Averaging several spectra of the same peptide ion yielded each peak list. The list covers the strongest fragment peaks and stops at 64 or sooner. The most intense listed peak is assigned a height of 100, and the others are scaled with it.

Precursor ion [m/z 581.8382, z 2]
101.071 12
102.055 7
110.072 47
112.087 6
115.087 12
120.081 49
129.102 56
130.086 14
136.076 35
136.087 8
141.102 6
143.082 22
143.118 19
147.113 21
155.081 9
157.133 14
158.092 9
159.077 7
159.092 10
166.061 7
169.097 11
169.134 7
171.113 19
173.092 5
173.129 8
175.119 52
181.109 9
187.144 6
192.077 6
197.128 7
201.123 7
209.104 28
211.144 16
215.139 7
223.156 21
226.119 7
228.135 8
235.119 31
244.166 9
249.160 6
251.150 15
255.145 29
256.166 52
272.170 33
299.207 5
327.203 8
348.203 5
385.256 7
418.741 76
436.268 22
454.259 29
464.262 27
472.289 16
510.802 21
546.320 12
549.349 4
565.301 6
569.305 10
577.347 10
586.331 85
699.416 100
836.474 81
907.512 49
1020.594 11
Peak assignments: 175.119 [y1 +R], 272.170 [y2 +P], 385.256 [y3 +L], 472.289 [y4 +S], 586.331 [y5 +N], 699.416 [y6 +I], 836.474 [y7 +H], 418.741 [y7^2], 907.512 [y8 +A], 454.259 [y8^2], 1020.594 [y9 +L], 510.802 [y9^2], 546.320 [y10^2 +A], 143.082 [b2 +AA], 256.166 [b3 +L], 327.203 [b4 +A], 464.262 [b5 +H], 577.347 [b6 +I], 158.092 [y1-NH3], 255.145 [y2-NH3], 569.305 [y5-NH3], 115.087 [a2], 299.207 [a4], 436.268 [a5], 549.349 [a6], 173.129 [int SL-CO], 181.109 [int AH-CO], 201.123 [int SL], 209.104 [int AH], 211.144 [int LP], 223.156 [int HI-CO], 228.135 [int IN], 251.150 [int HI], 110.072 [immonium H], 112.087 [immonium R-NH3]
Putative peptide: AALAHINSLPR (very strong)
Modified residues: none
Cleavages seen: 10 of 10
Protein: Cellulose synthase operon protein C (bcsC, P37650)
Protein positions: 547-557
Taxon: Escherichia coli

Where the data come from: Species of origin: Escherichia coli. The peptide ions were fragmented by HCD.